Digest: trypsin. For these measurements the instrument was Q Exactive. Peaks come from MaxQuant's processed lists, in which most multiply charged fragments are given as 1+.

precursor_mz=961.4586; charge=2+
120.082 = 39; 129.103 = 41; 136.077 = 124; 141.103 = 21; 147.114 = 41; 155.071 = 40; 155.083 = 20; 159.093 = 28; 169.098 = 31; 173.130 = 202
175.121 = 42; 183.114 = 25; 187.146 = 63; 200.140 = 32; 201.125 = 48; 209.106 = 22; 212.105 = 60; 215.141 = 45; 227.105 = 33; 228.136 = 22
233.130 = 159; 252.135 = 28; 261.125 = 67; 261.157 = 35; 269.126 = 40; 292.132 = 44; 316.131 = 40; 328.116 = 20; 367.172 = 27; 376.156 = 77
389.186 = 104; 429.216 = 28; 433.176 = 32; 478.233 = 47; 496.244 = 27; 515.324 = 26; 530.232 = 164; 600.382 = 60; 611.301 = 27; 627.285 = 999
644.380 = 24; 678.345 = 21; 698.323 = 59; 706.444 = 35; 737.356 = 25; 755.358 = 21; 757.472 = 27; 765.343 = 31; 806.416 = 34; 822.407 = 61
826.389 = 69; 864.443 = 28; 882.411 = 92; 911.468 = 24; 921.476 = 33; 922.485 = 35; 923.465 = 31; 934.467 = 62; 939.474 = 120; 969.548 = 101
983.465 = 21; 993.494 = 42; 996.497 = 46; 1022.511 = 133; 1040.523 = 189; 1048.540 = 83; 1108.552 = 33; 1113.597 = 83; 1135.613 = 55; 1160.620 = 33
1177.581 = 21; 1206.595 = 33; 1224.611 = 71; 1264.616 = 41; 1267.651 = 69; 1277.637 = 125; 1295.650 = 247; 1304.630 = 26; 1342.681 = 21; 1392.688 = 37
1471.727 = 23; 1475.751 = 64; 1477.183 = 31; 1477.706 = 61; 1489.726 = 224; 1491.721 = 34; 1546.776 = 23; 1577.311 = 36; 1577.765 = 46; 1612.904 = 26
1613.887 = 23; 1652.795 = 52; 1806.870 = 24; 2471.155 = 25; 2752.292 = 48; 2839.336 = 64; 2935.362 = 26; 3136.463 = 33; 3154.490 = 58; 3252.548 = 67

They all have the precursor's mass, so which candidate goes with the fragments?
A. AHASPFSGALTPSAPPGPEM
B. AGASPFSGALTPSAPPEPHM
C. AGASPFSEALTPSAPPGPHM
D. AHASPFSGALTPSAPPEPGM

AHASPFSGALTPSAPPGPEM, choice A. Matching the b and y ions to the spectrum gives 20 for A, 1 for B, 2 for C and 17 for D.

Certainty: 99%
Fragment annotation:
376.156	y3
433.176	y4
530.232	y5
627.285	y6
882.411	y9
983.465	y10
209.106	b2
367.172	b4
611.301	b6
698.323	b7
755.358	b8
826.389	b9
939.474	b10
1040.523	b11
1224.611	b13
1295.650	b14
1392.688	b15
1489.726	b16
1546.776	b17
822.407	b18++
737.356	b8-H2O
921.476	b10-H2O
1022.511	b11-H2O
1206.595	b13-H2O
1277.637	b14-H2O
1471.727	b16-H2O
1267.651	a14
141.103	int(AP-CO)
155.083	int(PG)
169.098	int(AP)
187.146	int(LT-CO)
215.141	int(LT)
227.105	int(PE)
252.135	int(PPG)
292.132	int(FSG)
389.186	int(PFSG)
478.233	int(PPGPE)
120.082	imm(F)
922.485	b10-H2O isotope